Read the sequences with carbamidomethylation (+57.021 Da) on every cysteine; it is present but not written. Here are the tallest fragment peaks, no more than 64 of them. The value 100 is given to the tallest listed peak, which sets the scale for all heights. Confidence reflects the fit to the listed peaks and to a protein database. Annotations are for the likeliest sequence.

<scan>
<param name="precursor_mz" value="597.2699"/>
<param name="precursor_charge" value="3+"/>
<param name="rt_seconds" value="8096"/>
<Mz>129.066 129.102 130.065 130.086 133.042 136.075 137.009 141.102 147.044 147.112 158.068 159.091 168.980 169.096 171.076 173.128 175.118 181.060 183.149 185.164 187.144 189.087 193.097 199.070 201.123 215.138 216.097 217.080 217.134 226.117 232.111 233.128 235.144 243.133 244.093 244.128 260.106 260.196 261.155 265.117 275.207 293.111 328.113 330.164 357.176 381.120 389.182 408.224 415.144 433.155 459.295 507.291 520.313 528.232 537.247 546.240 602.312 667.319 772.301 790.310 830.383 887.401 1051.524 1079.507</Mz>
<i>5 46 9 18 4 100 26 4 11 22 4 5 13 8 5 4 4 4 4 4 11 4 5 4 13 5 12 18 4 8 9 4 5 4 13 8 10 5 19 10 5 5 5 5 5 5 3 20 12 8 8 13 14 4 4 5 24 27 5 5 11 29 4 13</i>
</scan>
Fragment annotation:
* 129.102 = y1-H2O
* 130.086 = y1-NH3
* 133.042 = imm(C(cam))
* 136.075 = imm(Y)
* 147.112 = y1
* 189.087 = a2
* 199.070 = b2-H2O
* 215.138 = internal Q(deam)L-CO
* 217.080 = b2
* 232.111 = internal CV-CO
* 243.133 = internal Q(deam)L
* 244.128 = y2-NH3
* 260.106 = internal CV
* 261.155 = y2
* 330.164 = internal SQ(deam)L
* 381.120 = internal GYC
* 408.224 = y3
* 415.144 = b4-H2O
* 433.155 = b4
* 507.291 = y4
* 528.232 = b5-H2O
* 546.240 = b5
* 667.319 = y5
* 772.301 = b7-H2O
* 790.310 = b7
* 830.383 = y6
* 887.401 = y7
Match: TDSQ(deam)LEDLGYCVFNK [confident, 98%]
Modifications: deamidation on Q4; Calculated mass: 1788.7876 Da; Mass error: +0.1 ppm; Intensity explained: 59%; Bonds covered: 11 of 14; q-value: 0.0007

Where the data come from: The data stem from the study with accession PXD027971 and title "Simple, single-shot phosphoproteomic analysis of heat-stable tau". The study covers Macaca mulatta and Rattus norvegicus. The protein sample was treated with trypsin for digestion. MS used: Q Exactive.